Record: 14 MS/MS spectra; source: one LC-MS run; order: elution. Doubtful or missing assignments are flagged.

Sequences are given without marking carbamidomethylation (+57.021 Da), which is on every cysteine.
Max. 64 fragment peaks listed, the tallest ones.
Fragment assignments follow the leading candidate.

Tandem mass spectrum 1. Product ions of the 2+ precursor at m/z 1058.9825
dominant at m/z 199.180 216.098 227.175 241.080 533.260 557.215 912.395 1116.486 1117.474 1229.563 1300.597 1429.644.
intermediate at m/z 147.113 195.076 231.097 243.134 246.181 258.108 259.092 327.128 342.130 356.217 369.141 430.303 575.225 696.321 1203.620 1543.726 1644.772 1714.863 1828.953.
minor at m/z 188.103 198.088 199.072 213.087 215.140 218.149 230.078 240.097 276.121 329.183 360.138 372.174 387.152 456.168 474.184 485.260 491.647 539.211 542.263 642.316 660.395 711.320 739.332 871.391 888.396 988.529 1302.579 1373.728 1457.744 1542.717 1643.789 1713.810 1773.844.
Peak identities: 147.113 -> y1, 188.103 -> a2, 198.088 -> b2-H2O, 199.072 -> b2-NH3, 213.087 -> TE-H2O internal, 215.140 -> TI internal, 216.098 -> b2, 218.149 -> y2, 231.097 -> TE internal, 241.080 -> EE-H2O internal, 243.134 -> IE internal, 259.092 -> EE internal, 327.128 -> b3-H2O, 329.183 -> y3-H2O, 342.130 -> TEE-H2O internal, 360.138 -> TEE internal, 387.152 -> GEEA internal, 456.168 -> b4-H2O, 474.184 -> b4, 533.260 -> y5, 557.215 -> b5-H2O, 575.225 -> b5, 696.321 -> y6, 888.396 -> b8, 912.395 -> y8, 1116.486 -> y10, 1117.474 -> y10+i, 1229.563 -> y11, 1300.597 -> y12, 1429.644 -> y13, 1542.717 -> y14, 1643.789 -> y15, 1644.772 -> y15+i
Peptide candidates: {"NTEETIEALGFSEYGEEAK": "secure"}
Backbone bonds with an ion: 12 of 18; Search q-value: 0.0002

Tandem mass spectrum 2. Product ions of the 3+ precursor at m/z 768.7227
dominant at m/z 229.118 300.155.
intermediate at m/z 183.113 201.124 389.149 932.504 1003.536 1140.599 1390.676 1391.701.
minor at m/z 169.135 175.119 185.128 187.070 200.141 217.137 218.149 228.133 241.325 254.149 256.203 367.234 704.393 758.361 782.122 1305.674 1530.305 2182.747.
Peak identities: 185.128 -> AL internal, 187.070 -> DA internal, 200.141 -> y2-H2O, 201.124 -> a2, 218.149 -> y2, 228.133 -> NL internal, 229.118 -> b2, 300.155 -> b3, 389.149 -> MEQ internal, 704.393 -> y7, 932.504 -> y9, 1003.536 -> y10, 1140.599 -> y11
Peptide candidates: {"IDALMEQISYHAIDTSANLAK": "probable"}
Backbone bonds with an ion: 7 of 20; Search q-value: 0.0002; Protein: Ribonucleoside-diphosphate reductase subunit alpha (nrdA, P55982); Species: Helicobacter pylori

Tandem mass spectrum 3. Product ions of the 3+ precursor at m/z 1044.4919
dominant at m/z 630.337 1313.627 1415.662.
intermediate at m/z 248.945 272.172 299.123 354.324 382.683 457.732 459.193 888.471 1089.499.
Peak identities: 272.172 -> y2, 630.337 -> y5, 1313.627 -> y11
Peptide candidates: {"FYQASTSELYGEVLETPQNENTPFNPR": "uncertain"}

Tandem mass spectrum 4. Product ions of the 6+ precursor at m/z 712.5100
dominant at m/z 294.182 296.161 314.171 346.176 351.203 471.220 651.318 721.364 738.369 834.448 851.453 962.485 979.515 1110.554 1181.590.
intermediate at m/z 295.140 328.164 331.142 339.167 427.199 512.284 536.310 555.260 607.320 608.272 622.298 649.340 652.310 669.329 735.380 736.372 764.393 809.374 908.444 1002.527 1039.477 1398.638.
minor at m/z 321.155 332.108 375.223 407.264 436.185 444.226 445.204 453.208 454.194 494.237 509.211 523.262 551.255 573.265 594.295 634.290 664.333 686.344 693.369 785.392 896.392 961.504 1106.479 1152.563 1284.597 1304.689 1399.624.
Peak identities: 328.164 -> PFT-H2O internal, 339.167 -> b4-H2O, 346.176 -> PFT internal, 375.223 -> y3, 471.220 -> PASTN internal, 494.237 -> b5, 512.284 -> y4, 608.272 -> b6, 649.340 -> y5, 693.369 -> a7, 721.364 -> b7, 809.374 -> y6, 834.448 -> b8, 908.444 -> y7, 1002.527 -> b10, 1039.477 -> y8, 1152.563 -> y9, 1398.638 -> y11, 1399.624 -> y11+i
Peptide candidates: {"VAGEHNILPASTNPTIPFTVNTEAEHMDMLMVCHHLDK": "probable"}
Backbone bonds with an ion: 13 of 37; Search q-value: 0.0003; Protein: Urease subunit beta (ureB, P69996); Species: Helicobacter pylori

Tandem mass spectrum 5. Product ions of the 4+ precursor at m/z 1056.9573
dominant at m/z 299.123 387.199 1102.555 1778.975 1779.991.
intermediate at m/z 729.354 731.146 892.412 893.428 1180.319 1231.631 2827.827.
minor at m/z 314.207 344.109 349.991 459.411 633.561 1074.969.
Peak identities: 314.207 -> b3, 387.199 -> y3, 729.354 -> y6, 892.412 -> y7, 893.428 -> y7+i, 1102.555 -> y9
Peptide candidates: {"SLLVNDECIACDACREECPSEAIEEGDPIYNIDPDR": "uncertain"}

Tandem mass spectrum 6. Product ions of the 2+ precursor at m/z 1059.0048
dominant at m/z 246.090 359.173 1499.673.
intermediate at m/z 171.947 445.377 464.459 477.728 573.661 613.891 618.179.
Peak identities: 246.090 -> b2, 359.173 -> b3
Peptide candidates: {"MNILFGISDTQECYNAIK": "uncertain"}

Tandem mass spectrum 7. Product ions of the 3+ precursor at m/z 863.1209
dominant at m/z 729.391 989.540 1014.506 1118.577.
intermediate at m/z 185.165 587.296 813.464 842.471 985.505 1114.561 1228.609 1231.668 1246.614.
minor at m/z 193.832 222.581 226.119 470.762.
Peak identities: 587.296 -> b5, 729.391 -> y7, 813.464 -> b7, 842.471 -> y8, 985.505 -> b9, 989.540 -> y9, 1114.561 -> b10, 1118.577 -> y10, 1228.609 -> b11, 1231.668 -> y11
Peptide candidates: {"RMALDLLGDENKIEFIPVEASAR": "probable"}
Backbone bonds with an ion: 10 of 22; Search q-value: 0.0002

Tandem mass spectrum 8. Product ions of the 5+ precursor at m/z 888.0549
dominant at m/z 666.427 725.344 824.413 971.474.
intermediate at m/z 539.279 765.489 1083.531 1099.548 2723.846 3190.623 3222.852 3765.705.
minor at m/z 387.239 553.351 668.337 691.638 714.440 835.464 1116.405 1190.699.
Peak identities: 539.279 -> y4, 553.351 -> b5, 666.427 -> b6, 668.337 -> y5, 725.344 -> y6, 765.489 -> b7, 824.413 -> y7, 971.474 -> y8, 1099.548 -> y9
Peptide candidates: {"VRVPTIVNQDGFLCSHTVQNVRPLSDAVAYQFVGEYQTK": "uncertain"}

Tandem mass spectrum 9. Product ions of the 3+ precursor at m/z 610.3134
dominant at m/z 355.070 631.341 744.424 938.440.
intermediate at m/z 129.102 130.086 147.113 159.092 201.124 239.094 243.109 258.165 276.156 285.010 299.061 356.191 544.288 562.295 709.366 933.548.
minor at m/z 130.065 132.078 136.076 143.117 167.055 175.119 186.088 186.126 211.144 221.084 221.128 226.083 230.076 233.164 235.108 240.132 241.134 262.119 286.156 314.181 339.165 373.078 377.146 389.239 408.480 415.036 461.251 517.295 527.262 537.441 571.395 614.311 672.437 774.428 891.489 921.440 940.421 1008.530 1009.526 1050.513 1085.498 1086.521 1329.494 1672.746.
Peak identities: 129.102 -> y1-H2O, 130.065 -> y2-NH3^2, 130.086 -> y1-NH3, 147.113 -> y1, 186.126 -> b2, 276.156 -> y2, 314.181 -> b3, 356.191 -> LNQ internal, 377.146 -> FND internal, 389.239 -> y3, 461.251 -> b4, 517.295 -> y4, 544.288 -> b5-H2O, 562.295 -> b5, 614.311 -> y5-NH3, 631.341 -> y5, 709.366 -> b6, 744.424 -> y6, 891.489 -> y7, 938.440 -> b8, 1085.498 -> b9
Peptide candidates: {"KGQFTFNDFLNQIEK": "secure"}
Backbone bonds with an ion: 12 of 14; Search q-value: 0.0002; Protein: Signal recognition particle protein (ffh, P56005); Species: Helicobacter pylori

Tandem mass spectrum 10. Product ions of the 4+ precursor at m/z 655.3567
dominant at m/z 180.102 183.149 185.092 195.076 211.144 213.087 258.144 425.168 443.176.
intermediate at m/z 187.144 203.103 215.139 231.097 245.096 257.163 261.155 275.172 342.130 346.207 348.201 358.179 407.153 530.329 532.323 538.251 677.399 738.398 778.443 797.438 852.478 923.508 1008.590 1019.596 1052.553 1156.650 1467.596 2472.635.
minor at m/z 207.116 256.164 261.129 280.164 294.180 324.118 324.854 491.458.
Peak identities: 203.103 -> a2, 213.087 -> b2-H2O, 231.097 -> b2, 256.164 -> ALA internal, 257.163 -> y2-H2O, 258.144 -> y2-NH3, 275.172 -> y2, 342.130 -> b3-H2O, 346.207 -> y3, 348.201 -> PIH internal, 358.179 -> LM[Oxidation]P internal, 443.176 -> b4-H2O, 530.329 -> y5, 532.323 -> PIHLA internal, 677.399 -> y6, 778.443 -> y7, 1019.596 -> y9, 1156.650 -> y10
Peptide candidates: {"ETETLM[Oxidation]PLPIHLAHQLTFALAQK": "probable"}
Backbone bonds with an ion: 8 of 22; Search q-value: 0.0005; Protein: S-adenosylmethionine synthase (metK, P56460); Species: Helicobacter pylori

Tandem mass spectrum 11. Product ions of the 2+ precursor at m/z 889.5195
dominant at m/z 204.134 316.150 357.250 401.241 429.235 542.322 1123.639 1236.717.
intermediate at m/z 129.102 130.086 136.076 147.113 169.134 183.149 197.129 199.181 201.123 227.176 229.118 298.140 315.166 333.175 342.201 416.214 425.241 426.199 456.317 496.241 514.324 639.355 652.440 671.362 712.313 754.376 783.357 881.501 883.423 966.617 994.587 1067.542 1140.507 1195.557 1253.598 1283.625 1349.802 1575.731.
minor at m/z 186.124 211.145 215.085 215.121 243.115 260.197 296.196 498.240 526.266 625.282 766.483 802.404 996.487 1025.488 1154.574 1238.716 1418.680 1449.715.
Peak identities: 129.102 -> y1-H2O, 130.086 -> y1-NH3, 147.113 -> y1, 169.134 -> PV-CO internal, 183.149 -> PL-CO internal, 197.129 -> PV internal, 199.181 -> IL-CO internal, 201.123 -> b2, 211.145 -> PL internal, 227.176 -> IL internal, 229.118 -> DI internal, 260.197 -> y2, 296.196 -> PVV internal, 298.140 -> b3-H2O, 316.150 -> b3, 342.201 -> DIL internal, 357.250 -> y3, 401.241 -> a4, 426.199 -> DNPV internal, 429.235 -> b4, 456.317 -> y4, 514.324 -> a5, 542.322 -> b5, 652.440 -> y6, 766.483 -> y7, 881.501 -> y8, 994.587 -> y9, 1123.639 -> y10, 1236.717 -> y11, 1349.802 -> y12
Peptide candidates: {"ISDILIEIDNPVVPLK": "secure"}
Backbone bonds with an ion: 13 of 15; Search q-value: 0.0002; Protein: Outer membrane protein assembly factor BamA (bamA, O25369); Species: Helicobacter pylori

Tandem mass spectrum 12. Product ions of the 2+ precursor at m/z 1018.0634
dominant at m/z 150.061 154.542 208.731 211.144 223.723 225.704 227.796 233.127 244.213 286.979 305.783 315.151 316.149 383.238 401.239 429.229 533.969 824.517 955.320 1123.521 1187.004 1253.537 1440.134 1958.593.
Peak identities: 316.149 -> b3, 383.238 -> y3, 401.239 -> a4, 429.229 -> b4, 824.517 -> y7
Peptide candidates: {"ISDILNDINNVSLQLHVK": "uncertain"}

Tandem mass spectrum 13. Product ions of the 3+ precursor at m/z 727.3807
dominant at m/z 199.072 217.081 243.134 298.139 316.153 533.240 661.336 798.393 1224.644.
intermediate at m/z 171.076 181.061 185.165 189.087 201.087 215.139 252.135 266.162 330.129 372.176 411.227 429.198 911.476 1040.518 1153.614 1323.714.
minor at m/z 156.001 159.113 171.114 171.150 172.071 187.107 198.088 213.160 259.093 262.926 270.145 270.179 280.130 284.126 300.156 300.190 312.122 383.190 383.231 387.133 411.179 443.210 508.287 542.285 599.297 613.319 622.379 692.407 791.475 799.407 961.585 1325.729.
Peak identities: 159.113 -> SV-CO internal, 171.114 -> AV internal, 185.165 -> VL-CO internal, 187.107 -> SV internal, 189.087 -> a2, 199.072 -> b2-H2O, 201.087 -> EA internal, 213.160 -> VL internal, 215.139 -> LE-CO internal, 217.081 -> b2, 243.134 -> LE internal, 259.093 -> EE internal, 266.162 -> HK internal, 270.179 -> AVV internal, 298.139 -> b3-H2O, 300.156 -> EAV internal, 300.190 -> SVL internal, 312.122 -> EEA-H2O internal, 316.153 -> b3, 330.129 -> EEA internal, 372.176 -> LEE internal, 387.133 -> PCE internal, 411.227 -> b4-H2O, 429.198 -> EEAV internal, 443.210 -> LEEA internal, 508.287 -> ELHK internal, 533.240 -> y4, 661.336 -> y5, 798.393 -> y6, 799.407 -> y6+i, 911.476 -> y7, 1040.518 -> y8, 1153.614 -> y9, 1224.644 -> y10, 1323.714 -> y11
Peptide candidates: {"ESVLEEAVVALELHKPCEK": "secure"}
Backbone bonds with an ion: 10 of 18; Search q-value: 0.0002; Protein: Probable cytosol aminopeptidase (pepA, A0AAE7DUG2); Species: Helicobacter pylori

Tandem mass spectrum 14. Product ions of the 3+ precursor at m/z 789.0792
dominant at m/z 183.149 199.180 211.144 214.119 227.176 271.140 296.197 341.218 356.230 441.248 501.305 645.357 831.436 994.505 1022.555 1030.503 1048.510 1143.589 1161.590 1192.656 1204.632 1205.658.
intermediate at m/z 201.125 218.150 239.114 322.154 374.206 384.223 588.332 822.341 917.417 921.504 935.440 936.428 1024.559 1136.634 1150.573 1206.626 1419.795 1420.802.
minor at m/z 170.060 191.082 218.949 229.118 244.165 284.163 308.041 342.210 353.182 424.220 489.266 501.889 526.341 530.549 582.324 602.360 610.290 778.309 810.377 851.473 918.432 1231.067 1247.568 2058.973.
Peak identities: 183.149 -> IP-CO internal, 199.180 -> a2, 201.125 -> y2-NH3, 211.144 -> IP internal, 218.150 -> y2, 227.176 -> b2, 229.118 -> LD internal, 239.114 -> HT internal, 284.163 -> PSV internal, 342.210 -> b3, 374.206 -> PIY internal, 501.305 -> y5, 588.332 -> y6, 645.357 -> y7, 831.436 -> y8, 994.505 -> y9, 1030.503 -> b9-H2O, 1048.510 -> b9, 1143.589 -> b10-H2O, 1161.590 -> b10, 1204.632 -> y11
Peptide candidates: {"ILDAYFSHTIPIYWGSPSVAK": "probable", "IIDAYFSHTIPIYWGSPSVAK": "outside chance"}
Backbone bonds with an ion: 10 of 20

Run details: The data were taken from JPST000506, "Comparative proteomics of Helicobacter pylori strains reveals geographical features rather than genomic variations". Recorded for this sample: organism: Helicobacter pylori. The sample was digested using trypsin.